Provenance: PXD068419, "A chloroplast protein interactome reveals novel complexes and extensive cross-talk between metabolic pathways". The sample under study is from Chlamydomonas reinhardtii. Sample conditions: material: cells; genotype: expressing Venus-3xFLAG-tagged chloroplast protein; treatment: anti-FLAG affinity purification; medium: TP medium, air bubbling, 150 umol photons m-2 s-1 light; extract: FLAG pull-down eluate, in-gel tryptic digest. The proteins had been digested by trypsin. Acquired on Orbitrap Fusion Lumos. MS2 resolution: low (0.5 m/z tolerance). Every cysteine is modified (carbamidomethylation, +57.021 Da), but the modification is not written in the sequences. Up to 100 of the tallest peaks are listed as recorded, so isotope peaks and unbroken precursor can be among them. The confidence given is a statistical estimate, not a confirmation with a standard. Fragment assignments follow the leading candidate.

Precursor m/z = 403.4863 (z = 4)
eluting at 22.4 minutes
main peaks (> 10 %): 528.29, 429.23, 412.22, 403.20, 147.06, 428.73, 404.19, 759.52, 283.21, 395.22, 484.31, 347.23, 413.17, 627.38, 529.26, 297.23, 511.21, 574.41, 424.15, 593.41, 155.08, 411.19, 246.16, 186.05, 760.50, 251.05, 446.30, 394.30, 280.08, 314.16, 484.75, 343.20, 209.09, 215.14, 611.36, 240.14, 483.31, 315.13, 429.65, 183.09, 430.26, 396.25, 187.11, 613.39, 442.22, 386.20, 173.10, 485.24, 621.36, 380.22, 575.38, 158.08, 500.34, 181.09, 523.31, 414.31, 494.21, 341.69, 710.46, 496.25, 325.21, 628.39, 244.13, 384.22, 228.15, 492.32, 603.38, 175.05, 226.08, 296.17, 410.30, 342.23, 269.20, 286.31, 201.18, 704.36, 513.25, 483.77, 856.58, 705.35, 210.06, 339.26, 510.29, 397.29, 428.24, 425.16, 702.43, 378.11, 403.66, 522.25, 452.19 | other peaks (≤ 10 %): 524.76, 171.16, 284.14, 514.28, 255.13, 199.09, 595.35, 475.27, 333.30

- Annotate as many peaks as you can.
  147.06 = y1, 186.05 = b2, 228.15 = y2-H2O, 246.16 = y2, 296.17 = b3-H2O, 314.16 = b3, 347.23 = y3, 380.22 = y7++, 395.22 = y11+++, 411.19 = b4-H2O, 412.22 = b4-NH3, 428.73 = y8++, 429.23 = b4, 446.30 = y4, 510.29 = b5-H2O or b10-H2O++, 528.29 = b5, 529.26 = b5 M+1, 574.41 = y5, 627.38 = b6, 628.39 = b6 M+1, 702.43 = y6, 759.52 = y7, 760.50 = y7 M+1, 856.58 = y8

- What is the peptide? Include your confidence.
  NAKDVVQPGQKVTVK
P(correct): 0.99

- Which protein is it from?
  Polyprotein of EF-Ts, chloroplastic (PETs, A8J637), residues 103 to 117; the same sequence is also encoded elsewhere (other genes: 2).